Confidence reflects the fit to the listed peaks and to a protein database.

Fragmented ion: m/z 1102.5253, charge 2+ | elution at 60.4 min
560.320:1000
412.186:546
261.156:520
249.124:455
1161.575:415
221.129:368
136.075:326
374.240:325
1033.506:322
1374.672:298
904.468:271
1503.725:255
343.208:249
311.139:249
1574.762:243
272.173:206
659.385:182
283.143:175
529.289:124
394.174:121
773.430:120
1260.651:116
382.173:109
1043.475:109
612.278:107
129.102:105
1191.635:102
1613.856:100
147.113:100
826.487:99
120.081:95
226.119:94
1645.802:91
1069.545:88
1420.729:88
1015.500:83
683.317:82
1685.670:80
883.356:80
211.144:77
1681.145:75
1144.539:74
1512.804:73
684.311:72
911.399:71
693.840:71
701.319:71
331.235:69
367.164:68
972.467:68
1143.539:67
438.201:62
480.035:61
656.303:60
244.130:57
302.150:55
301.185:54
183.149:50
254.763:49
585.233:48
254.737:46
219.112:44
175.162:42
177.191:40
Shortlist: {"TFYFAAENVQEMNVWLNK": "99%"}
PTMs: none | Formula: C102H146N24O29S | Monoisotopic mass: 2203.0408 Da | Observed mass: 2203.036 Da
Fragment annotation: 120.08: immonium F, 129.10: y1-18, 136.08: immonium Y, 147.11: y1, 219.11: internal-FA, 221.13: a2, 244.13: y2-17, 249.12: b2, 261.16: y2, 283.14: internal-FY-28, 311.14: internal-FY, 374.24: y3, 382.17: internal-YFA, 394.17: b3-18, 412.19: b3, 560.32: y4, 612.28: b5-18, 659.39: y5, 683.32: b6-18, 701.32: b6, 773.43: y6, 904.47: y7, 1015.50: y8-18, 1033.51: y8, 1043.48: b9, 1144.54: y9-17, 1161.58: y9, 1260.65: y10, 1374.67: y11, 1503.73: y12, 1574.76: y13, 1645.80: y14

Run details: The sample was taken from Homo sapiens. Peptides were generated by digestion with trypsin. Fragmentation was done with HCD.